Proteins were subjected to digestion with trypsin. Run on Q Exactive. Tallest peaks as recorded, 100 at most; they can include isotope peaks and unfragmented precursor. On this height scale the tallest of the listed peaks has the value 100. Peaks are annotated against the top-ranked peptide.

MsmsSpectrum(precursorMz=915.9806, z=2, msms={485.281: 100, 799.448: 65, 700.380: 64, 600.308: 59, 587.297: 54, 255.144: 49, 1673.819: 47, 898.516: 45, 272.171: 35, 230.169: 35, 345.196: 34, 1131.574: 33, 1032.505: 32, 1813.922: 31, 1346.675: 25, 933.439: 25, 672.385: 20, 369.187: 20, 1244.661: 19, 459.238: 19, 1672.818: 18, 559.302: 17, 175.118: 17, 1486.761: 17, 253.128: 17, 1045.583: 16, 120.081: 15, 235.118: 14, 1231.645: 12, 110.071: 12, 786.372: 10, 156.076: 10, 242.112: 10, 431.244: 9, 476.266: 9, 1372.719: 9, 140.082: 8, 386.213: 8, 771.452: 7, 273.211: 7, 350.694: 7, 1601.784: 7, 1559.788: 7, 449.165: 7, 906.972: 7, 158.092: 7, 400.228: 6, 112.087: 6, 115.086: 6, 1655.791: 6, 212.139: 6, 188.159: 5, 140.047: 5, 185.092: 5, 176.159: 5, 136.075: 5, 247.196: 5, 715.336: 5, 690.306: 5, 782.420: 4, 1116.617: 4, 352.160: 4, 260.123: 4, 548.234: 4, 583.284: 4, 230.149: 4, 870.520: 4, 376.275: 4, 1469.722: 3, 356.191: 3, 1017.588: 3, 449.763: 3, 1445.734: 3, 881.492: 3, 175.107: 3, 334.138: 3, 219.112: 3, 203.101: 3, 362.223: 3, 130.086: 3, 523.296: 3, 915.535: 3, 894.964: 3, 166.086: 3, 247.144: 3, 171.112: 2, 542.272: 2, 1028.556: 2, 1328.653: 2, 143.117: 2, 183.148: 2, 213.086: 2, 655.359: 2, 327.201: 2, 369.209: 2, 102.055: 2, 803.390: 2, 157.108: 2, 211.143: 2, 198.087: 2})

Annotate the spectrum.
m/z 175.118: y1+ +R
m/z 272.171: y2+ +P
m/z 386.213: y3+ +N
m/z 485.281: y4+ +V
m/z 600.308: y5+ +D
m/z 715.336: y6+ +D
m/z 786.372: y7+ +A
m/z 933.439: y8+ +F
m/z 1032.505: y9+ +V
m/z 1131.574: y10+ +V
m/z 1244.661: y11+ +L
m/z 1372.719: y12+ +Q
m/z 1486.761: y13+ +N
m/z 345.196: b1+ +(tmt)-D
m/z 459.238: b2+ +N
m/z 587.297: b3+ +Q
m/z 700.380: b4+ +L
m/z 799.448: b5+ +V
m/z 898.516: b6+ +V
m/z 1045.583: b7+ +F
m/z 1116.617: b8+ +A
m/z 1231.645: b9+ +D
m/z 1346.675: b10+ +D
m/z 1445.734: b11+ +V
m/z 1559.788: b12+ +N
m/z 157.108: y1-H2O+
m/z 158.092: y1-NH3+
m/z 255.144: y2-NH3+
m/z 369.187: y3-NH3+
m/z 583.284: y5-NH3+
m/z 1469.722: y13-NH3+
m/z 782.420: b5-NH3+
m/z 881.492: b6-NH3+
m/z 1028.556: b7-NH3+
m/z 1328.653: b10-H2O+
m/z 431.244: a2+
m/z 559.302: a3+
m/z 672.385: a4+
m/z 771.452: a5+
m/z 870.520: a6+
m/z 1017.588: a7+
m/z 906.972: precursor-H2O++
m/z 219.112: FA internal
m/z 247.144: VF internal
m/z 334.138: FAD internal
m/z 356.191: NQL internal
m/z 449.165: FADD internal
m/z 112.087: immonium R-NH3
m/z 120.081: immonium F
m/z 230.169: tag ion

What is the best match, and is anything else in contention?
(tmt)-DNQLVVFADDVNPR (99%)

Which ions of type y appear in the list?
y1, y2, y3, y4, y5, y6, y7, y8, y9, y10, y11, y12 and y13.